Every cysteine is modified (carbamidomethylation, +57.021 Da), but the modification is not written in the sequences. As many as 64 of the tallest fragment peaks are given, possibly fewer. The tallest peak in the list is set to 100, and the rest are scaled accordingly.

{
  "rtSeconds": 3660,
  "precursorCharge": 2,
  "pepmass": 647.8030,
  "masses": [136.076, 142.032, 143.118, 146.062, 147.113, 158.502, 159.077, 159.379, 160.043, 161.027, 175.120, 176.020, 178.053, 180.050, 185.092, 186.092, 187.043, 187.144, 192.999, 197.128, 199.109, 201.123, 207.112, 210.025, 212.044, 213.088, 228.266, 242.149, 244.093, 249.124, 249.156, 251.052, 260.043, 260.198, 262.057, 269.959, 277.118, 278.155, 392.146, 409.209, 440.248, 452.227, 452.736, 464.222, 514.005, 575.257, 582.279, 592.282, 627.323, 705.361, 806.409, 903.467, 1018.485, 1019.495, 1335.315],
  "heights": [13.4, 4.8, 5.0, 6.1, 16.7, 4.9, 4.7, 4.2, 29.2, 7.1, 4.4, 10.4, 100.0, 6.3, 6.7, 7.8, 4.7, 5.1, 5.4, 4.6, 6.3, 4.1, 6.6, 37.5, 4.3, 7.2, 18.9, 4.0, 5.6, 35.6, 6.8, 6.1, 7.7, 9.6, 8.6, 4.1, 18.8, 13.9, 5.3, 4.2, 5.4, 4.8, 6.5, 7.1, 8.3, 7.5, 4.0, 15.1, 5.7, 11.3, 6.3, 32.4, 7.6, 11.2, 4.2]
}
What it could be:
1. FEDPTIQADMK [0.99]
Formula: C56H87N13O20S
Monoisotopic mass: 1293.5911 Da
Error: +0.3 ppm
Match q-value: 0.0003
Order taken from the database: F1-E2, A8-D9
Labelled peaks:
y1 147.113
a2 249.124
b2 277.118
y2 278.155
b3 392.146
internal PTIQ 440.248
y4 464.222
y5-NH3 575.257
y5 592.282
y6 705.361
y7 806.409
y8 903.467
y9 1018.485

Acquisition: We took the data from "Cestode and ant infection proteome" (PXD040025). Material from Temnothorax nylanderi was analysed. Protease: trypsin. How were the spectra acquired? On Q Exactive HF, using HCD.